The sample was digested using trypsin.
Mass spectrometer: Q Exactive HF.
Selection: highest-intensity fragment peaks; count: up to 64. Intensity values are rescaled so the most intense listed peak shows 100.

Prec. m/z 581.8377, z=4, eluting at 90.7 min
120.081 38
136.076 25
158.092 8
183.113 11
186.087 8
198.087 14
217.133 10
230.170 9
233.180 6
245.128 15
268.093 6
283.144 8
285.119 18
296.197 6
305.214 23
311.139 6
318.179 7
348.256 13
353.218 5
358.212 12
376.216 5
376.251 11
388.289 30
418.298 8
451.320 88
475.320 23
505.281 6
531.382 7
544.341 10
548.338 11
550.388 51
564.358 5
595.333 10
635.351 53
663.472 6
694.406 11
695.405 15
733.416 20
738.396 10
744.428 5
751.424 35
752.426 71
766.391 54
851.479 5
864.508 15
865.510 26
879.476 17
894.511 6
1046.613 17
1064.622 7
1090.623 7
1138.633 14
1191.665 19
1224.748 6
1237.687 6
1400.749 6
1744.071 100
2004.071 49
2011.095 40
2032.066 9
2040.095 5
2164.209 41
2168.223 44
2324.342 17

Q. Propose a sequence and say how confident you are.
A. NADK(+304.21)PFLFYFNIVK(+304.21)
Certainty: 0.99

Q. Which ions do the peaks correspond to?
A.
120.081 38 imm F
136.076 25 imm Y
158.092 8 a2
183.113 11 n/a
186.087 8 b2
198.087 14 n/a
217.133 10 n/a
230.170 9 n/a
233.180 6 n/a
245.128 15 n/a
268.093 6 n/a
283.144 8 n/a
285.119 18 n/a
296.197 6 n/a
305.214 23 whole tag
311.139 6 n/a
318.179 7 n/a
348.256 13 n/a
353.218 5 n/a
358.212 12 internal-PFL
376.216 5 n/a
376.251 11 n/a
388.289 30 n/a
418.298 8 n/a
451.320 88 y1
475.320 23 n/a
505.281 6 internal-PFLF
531.382 7 n/a
544.341 10 n/a
548.338 11 n/a
550.388 51 y2
564.358 5 n/a
595.333 10 n/a
635.351 53 n/a
663.472 6 y3
694.406 11 n/a
695.405 15 n/a
733.416 20 b4
738.396 10 n/a
744.428 5 n/a
751.424 35 n/a
752.426 71 n/a
766.391 54 n/a
851.479 5 n/a
864.508 15 n/a
865.510 26 n/a
879.476 17 n/a
894.511 6 n/a
1046.613 17 n/a
1064.622 7 n/a
1090.623 7 b7
1138.633 14 n/a
1191.665 19 n/a
1224.748 6 n/a
1237.687 6 b8
1400.749 6 b9
1744.071 100 n/a
2004.071 49 n/a
2011.095 40 n/a
2032.066 9 n/a
2040.095 5 n/a
2164.209 41 n/a
2168.223 44 n/a
2324.342 17 precursor

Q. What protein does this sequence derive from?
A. Choline transporter-like protein 2 (Slc44a2, B4F795), residues 81 to 94.